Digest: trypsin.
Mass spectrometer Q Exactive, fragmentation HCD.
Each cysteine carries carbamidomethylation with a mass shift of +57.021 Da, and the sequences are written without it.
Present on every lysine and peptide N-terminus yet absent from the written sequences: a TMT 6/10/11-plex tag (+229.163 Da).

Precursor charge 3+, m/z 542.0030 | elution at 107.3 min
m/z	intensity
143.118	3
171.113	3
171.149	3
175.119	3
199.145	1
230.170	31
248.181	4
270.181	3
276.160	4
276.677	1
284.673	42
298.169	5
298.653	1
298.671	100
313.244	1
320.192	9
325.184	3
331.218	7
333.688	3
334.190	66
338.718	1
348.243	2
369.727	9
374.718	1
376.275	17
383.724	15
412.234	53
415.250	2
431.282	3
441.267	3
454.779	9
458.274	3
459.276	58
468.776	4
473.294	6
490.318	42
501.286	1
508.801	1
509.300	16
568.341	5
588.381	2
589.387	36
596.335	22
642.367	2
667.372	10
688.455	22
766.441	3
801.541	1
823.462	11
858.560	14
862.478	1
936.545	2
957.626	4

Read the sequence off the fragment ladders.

Taking the precursor at m/z 542.0030 with its charge of 3+, we get a neutral mass of 1622.987 Da.

From a start of water plus a proton (19.018), the y ions read from the C-terminal end:
y1 376.275: +357.257 = K(+229.16)
y2 490.318: +114.043 = N
y3 589.387: +99.069 = V
y4 688.455: +99.068 = V
y5 801.541: +113.086 = L/I
y6 858.560: +57.019 = G
y7 957.626: +99.066 = V
The whole peptide (MH+) lies 666.37 above the last y ion, matching an unread stretch

b series, read from the N-terminus, beginning at a proton (1.007):
b1 331.218: +330.211 = T with the terminal +229.16
b2 459.276: +128.058 = Q
b3 596.335: +137.059 = H
b4 667.372: +71.037 = A
b5 766.441: +99.069 = V
b6 823.462: +57.021 = G
b7 936.545: +113.083 = L/I

Calculated mass 1622.987 Da; matched peptide TQHAVGIVVNK. The mass differences alone cannot distinguish L from I.

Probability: 99%
Ion assignments: int AV-CO (143.118) | int AV (171.113) | int VV-CO (171.149) | int VV (199.145) | tag ion (230.170) | int VGI (270.181) | b3(2+) (298.671) | b4-H2O(2+) (325.184) | b1 (331.218) | b4(2+) (334.190) | b5-H2O(2+) (374.718) | y1 (376.275) | b5(2+) (383.724) | b6(2+) (412.234) | a2 (431.282) | b2-H2O (441.267) | b2 (459.276) | b7(2+) (468.776) | y2-NH3 (473.294) | y2 (490.318) | b8-H2O(2+) (509.300) | a3 (568.341) | y3 (589.387) | b3 (596.335) | b4 (667.372) | y4 (688.455) | b5 (766.441) | y5 (801.541) | b6 (823.462) | y6 (858.560) | b7 (936.545) | y7 (957.626)